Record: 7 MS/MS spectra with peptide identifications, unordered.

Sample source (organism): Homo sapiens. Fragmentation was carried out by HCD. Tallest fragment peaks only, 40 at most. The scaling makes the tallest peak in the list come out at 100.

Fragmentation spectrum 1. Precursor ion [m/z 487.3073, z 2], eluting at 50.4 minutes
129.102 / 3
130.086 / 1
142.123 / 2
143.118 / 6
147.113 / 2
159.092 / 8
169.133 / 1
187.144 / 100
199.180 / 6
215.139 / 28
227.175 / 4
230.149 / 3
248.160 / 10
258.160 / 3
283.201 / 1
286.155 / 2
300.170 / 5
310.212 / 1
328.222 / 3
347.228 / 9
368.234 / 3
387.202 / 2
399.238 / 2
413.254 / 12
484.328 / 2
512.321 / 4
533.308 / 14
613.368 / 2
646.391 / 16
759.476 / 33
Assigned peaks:
  147.11 y1 +K
  248.16 y2 +T
  347.23 y3 +V
  533.31 y4 +W
  646.39 y5 +L
  759.48 y6 +L
  215.14 b2 +TL
  328.22 b3 +L
  129.10 y1-18
  130.09 y1-17
  230.15 y2-18
  310.21 b3-18
  187.14 a2
  199.18 int LL-28
  227.18 int LL
  258.16 int WV-28
  286.16 int WV
  300.17 int LW
  387.20 int WVT
  399.24 int LWV
  413.25 int LLW
  512.32 int LLWV
  159.09 immonium W
Top candidate: TLLLWVTK
Estimated probability: 99%
Lower-ranked matches: none
Chemical formula: C48H80N10O11
Mass error: -0.8 ppm
Neutral mass: 972.600 Da

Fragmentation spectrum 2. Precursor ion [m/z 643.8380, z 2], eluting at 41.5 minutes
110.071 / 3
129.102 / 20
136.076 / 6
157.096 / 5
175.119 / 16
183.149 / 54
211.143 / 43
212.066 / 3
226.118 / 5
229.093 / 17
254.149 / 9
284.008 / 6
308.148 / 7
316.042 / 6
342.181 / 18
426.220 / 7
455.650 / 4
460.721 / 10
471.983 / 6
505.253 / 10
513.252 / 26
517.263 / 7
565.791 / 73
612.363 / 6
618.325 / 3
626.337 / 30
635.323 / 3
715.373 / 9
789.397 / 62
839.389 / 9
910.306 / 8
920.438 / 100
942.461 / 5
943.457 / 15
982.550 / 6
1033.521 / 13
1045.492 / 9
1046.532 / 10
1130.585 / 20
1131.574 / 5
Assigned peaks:
  175.12 y1 +R
  426.22 y3 +NH
  513.25 y4 +S
  626.34 y5 +I
  789.40 y6 +Y
  920.44 y7 +M
  460.72 y7^2+
  1033.52 y8 +I
  517.26 y8^2+
  1130.59 y9 +P
  565.79 y9^2+
  157.10 b2 +GV
  254.15 b3 +P
  129.10 a2
  635.32 precursor-17^2+
  183.15 int PI-28
  211.14 int PI
  342.18 int PIM
  110.07 immonium H
  136.08 immonium Y
Top candidate: GVPIMYISNHR
Estimated probability: 99%
Lower-ranked matches: none
Chemical formula: C57H91N17O15S
Mass error: +1.0 ppm
Neutral mass: 1285.661 Da

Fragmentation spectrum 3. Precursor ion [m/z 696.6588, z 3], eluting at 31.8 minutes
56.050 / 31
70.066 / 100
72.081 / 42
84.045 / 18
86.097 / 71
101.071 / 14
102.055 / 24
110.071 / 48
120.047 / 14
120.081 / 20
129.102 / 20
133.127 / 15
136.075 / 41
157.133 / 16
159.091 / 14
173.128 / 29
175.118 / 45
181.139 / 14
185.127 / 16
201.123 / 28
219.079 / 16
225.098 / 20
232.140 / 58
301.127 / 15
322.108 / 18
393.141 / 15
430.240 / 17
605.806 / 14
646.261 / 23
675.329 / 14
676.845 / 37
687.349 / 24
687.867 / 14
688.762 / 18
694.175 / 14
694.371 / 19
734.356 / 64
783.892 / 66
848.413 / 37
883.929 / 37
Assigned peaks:
  175.12 y1 +R
  232.14 y2 +G
  605.81 y11^2+
  676.85 y13^2+ +AA
  734.36 y14^2+ +D
  783.89 y15^2+ +V
  848.41 y16^2+ +E
  883.93 y17^2+ +A
  322.11 b3 +SSM[Oxidation]
  393.14 b4 +A
  173.13 int SI-28
  201.12 int SI
  219.08 int M[Oxidation]A
  225.10 int HS
  70.07 immonium P
  72.08 immonium V
  84.05 immonium E-18
  86.10 immonium L/I
  102.06 immonium E
  110.07 immonium H
Top candidate: SSM[Oxidation]AEVDAAMAARPHSIDGR
Estimated probability: 90%
Lower-ranked matches: none
Chemical formula: C83H138N28O31S2
Mass error: +1.0 ppm
Neutral mass: 2086.955 Da

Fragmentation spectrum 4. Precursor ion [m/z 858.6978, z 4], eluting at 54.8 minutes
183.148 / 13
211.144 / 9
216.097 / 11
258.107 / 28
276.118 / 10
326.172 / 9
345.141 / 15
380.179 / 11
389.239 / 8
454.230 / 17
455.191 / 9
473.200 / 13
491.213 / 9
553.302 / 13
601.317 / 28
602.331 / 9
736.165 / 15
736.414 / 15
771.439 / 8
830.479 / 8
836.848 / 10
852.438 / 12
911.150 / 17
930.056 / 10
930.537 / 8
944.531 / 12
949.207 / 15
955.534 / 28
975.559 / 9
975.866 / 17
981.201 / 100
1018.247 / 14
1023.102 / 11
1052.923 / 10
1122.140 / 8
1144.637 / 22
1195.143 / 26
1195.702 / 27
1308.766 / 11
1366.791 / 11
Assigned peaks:
  389.24 y3 +LEK
  601.32 y5 +PD
  771.44 y7 +AV
  955.53 y9 +AI
  1144.64 y21^2+
  1195.14 y22^2+ +T
  911.15 y25^3+ +DQV
  981.20 y27^3+ +PL
  276.12 b3 +SST
  491.21 b5 +SQ
  258.11 b3-18
  345.14 b4-18
  473.20 b5-18
  183.15 int PL-28
  211.14 int PL
  216.10 int SQ
  326.17 int PLD
  454.23 int QPLD
Top candidate: SSTSQPLDQVTGSVWNLGRLNHVAIAVPDLEK
Estimated probability: 90%
Lower-ranked matches: none
Chemical formula: C150H243N43O49
Mass error: -6.5 ppm
Neutral mass: 3430.762 Da

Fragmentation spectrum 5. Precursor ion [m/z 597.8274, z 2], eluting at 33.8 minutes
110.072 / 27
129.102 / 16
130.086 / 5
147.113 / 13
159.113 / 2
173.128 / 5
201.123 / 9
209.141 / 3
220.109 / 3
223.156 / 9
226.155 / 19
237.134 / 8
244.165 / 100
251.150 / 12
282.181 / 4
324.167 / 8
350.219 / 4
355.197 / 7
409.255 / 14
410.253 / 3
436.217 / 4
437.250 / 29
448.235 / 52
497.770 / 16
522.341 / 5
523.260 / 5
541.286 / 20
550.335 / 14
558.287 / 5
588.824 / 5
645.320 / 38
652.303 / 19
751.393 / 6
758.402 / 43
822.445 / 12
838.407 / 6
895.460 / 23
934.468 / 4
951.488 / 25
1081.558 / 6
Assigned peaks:
  147.11 y1 +K
  244.17 y2 +P
  558.29 y5 +NAE
  645.32 y6 +S
  758.40 y7 +I
  895.46 y8 +H
  448.24 y8^2+
  497.77 y9^2+ +V
  1081.56 y10 +S
  541.29 y10^2+
  201.12 b2 +IS
  437.25 b4 +VH
  550.34 b5 +I
  822.45 b8 +SNA
  951.49 b9 +E
  129.10 y1-18
  130.09 y1-17
  226.16 y2-18
  355.20 y3-18
  282.18 b3-18
  934.47 b9-17
  173.13 a2
  409.26 a4
  522.34 a5
  588.82 precursor-18^2+
  209.14 int VH-28
  223.16 int HI-28
  237.13 int VH
  251.15 int HI
  324.17 int SVH
  350.22 int VHI
  110.07 immonium H
Top candidate: ISVHISNAEPK
Estimated probability: 99%
Lower-ranked matches: none
Chemical formula: C52H87N15O17
Mass error: -0.2 ppm
Neutral mass: 1193.640 Da

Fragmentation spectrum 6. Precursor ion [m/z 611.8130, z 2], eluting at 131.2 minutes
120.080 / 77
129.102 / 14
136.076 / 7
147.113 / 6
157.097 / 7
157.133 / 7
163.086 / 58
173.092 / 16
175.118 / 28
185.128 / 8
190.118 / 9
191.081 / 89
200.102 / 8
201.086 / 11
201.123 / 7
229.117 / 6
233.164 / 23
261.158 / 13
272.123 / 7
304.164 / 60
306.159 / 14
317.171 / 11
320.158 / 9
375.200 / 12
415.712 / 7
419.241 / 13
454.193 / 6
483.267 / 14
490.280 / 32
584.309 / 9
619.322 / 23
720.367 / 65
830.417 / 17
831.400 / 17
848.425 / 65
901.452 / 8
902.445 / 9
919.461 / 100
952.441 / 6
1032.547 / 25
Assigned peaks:
  175.12 y1 +R
  306.16 y2 +M
  419.24 y3 +L
  490.28 y4 +A
  619.32 y5 +E
  720.37 y6 +T
  848.43 y7 +Q
  919.46 y8 +A
  1032.55 y9 +L
  191.08 b1 +[Carbamyl]-F
  304.16 b2 +L
  375.20 b3 +A
  830.42 y7-18
  831.40 y7-17
  415.71 y7-18^2+
  901.45 y8-18
  902.45 y8-17
  163.09 a1
  157.13 int LA-28
  173.09 int EA-28
  185.13 int LA
  200.10 int AQ
  201.09 int EA
  120.08 immonium F
Top candidate: [Carbamyl]-FLAQTEALMR
Estimated probability: 99%
Lower-ranked matches: none
Chemical formula: C53H87N15O16S
Mass error: -5.0 ppm
Neutral mass: 1221.611 Da

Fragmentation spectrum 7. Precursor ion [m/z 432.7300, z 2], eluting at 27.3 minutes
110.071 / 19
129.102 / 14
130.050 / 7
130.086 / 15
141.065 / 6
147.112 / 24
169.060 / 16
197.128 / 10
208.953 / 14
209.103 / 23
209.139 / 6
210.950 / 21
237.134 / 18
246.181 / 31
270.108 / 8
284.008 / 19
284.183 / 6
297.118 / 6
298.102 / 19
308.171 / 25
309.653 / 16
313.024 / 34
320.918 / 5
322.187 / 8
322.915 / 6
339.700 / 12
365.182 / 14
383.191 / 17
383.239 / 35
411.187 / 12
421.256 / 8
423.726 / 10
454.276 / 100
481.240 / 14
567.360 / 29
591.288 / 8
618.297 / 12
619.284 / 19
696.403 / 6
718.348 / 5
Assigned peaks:
  147.11 y1 +K
  246.18 y2 +V
  383.24 y3 +H
  454.28 y4 +A
  567.36 y5 +I
  284.18 y5^2+
  696.40 y6 +E
  169.06 b2 +[Gln->pyro-Glu]-QG
  298.10 b3 +E
  411.19 b4 +I
  619.28 b6 +AH
  718.35 b7 +V
  129.10 y1-18
  130.09 y1-17
  339.70 y6-18^2+
  141.07 a2
  270.11 a3
  383.19 a4
  591.29 a6
  423.73 precursor-18^2+
  209.10 int AH
  209.14 int HV-28
  237.13 int HV
  308.17 int AHV
  322.19 int IAH
  421.26 int IAHV
  110.07 immonium H
Top candidate: [Gln->pyro-Glu]-QGEIAHVK
Estimated probability: 99%
Lower-ranked matches: none
Chemical formula: C38H61N11O12
Mass error: -5.4 ppm
Neutral mass: 863.445 Da